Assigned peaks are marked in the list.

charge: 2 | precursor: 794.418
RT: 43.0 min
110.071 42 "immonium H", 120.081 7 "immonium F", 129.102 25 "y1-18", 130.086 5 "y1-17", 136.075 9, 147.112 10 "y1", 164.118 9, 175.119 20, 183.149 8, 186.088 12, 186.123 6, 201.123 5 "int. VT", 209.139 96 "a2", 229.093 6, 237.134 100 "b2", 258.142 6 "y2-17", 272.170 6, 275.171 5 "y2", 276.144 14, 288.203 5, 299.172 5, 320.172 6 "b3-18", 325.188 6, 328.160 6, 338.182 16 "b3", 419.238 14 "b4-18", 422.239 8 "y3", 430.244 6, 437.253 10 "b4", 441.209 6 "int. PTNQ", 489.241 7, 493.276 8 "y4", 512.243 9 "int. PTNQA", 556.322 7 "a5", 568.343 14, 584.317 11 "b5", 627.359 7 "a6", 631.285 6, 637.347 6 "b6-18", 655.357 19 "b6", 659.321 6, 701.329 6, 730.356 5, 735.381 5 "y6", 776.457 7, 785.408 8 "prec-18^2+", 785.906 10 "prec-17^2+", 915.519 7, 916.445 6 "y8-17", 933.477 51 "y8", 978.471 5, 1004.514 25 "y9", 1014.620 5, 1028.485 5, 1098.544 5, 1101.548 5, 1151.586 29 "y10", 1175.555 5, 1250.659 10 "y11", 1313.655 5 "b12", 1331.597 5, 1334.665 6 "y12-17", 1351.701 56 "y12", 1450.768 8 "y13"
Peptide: HVTVFAPTNQAFQK (0.99)
PTMs: none | Elemental formula: C73H110N20O20 | Share of listed intensity explained: 76%

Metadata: Species sampled: Nasonia vitripennis. Digest: trypsin. Mass spectrometer used: Q Exactive HF.